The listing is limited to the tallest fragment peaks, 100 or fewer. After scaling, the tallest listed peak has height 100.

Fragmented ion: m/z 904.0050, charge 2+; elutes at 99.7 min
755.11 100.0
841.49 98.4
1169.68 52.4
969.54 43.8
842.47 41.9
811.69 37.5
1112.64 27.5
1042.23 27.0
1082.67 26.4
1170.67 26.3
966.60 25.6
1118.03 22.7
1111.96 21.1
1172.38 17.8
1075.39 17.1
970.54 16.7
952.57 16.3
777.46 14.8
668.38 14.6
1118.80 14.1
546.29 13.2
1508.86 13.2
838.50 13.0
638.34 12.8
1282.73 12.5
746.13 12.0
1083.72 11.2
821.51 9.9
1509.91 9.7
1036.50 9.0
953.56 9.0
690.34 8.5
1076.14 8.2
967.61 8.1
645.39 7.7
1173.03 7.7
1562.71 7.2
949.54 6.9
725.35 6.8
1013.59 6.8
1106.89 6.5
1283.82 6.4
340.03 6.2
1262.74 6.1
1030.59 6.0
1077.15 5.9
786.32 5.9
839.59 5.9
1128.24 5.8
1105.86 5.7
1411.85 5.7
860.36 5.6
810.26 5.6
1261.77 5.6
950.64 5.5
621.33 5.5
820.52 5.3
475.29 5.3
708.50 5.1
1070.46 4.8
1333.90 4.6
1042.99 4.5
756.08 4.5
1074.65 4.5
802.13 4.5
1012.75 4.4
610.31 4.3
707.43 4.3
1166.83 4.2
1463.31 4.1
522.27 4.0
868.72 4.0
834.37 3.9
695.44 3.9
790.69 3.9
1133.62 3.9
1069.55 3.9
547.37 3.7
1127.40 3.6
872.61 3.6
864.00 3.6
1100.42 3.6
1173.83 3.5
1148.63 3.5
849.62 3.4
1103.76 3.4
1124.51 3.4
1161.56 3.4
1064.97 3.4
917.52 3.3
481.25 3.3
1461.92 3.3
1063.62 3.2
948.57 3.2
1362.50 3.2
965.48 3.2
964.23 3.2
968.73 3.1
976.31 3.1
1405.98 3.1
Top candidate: ANLPEISLQPVVAGAAEK
Reliability: secure
Not ruled out: none found
Modified residues: none
Precursor mass error: +3.7 ppm
Share of listed intensity explained: 62%
Cleavages seen: 12 of 17
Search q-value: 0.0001
Observed mass: 1805.995 Da
Annotation: y15++ 755.11, y9 841.49, y12 1169.68, y10 969.54, y9 13C 842.47, y16++ 811.69, y11 1082.67, y12 13C 1170.67, b9 966.60, y10 13C 970.54, y10-NH3 952.57, y6 546.29, y15 1508.86, b8 838.50, b6 638.34, y13 1282.73, y15-H2O++ 746.13, y11 13C 1083.72, b8-NH3 821.51, y15 13C 1509.91, y10-NH3 13C 953.56, b9 13C 967.61, y7 645.39, b9-NH3 949.54, b7 725.35, y13 13C 1283.82, b8 13C 839.59, y14 1411.85, b12 1261.77, b6-NH3 621.33, b8-H2O 820.52, y5 475.29, b7-NH3 708.50, a6 610.31, b7-H2O 707.43, y6 13C 547.37, b10 1063.62, b9-H2O 948.57

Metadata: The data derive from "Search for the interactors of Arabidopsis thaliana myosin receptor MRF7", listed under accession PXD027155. Material from Arabidopsis thaliana was analysed. Sample conditions: strain: Col-0; material: whole seedlings; genotype: overexpression of GFP-ΔMRF7 (lacking DUF593); treatment: GFP-Trap pull-down; time: 2 weeks; medium: half-strength MS agar; extract: GFP-Trap co-immunoprecipitate, in-gel trypsin digest. Digestion enzyme: trypsin. Instrument: LTQ Orbitrap Velos; fragmentation: CID. Fragment m/z values are accurate only to about 0.5.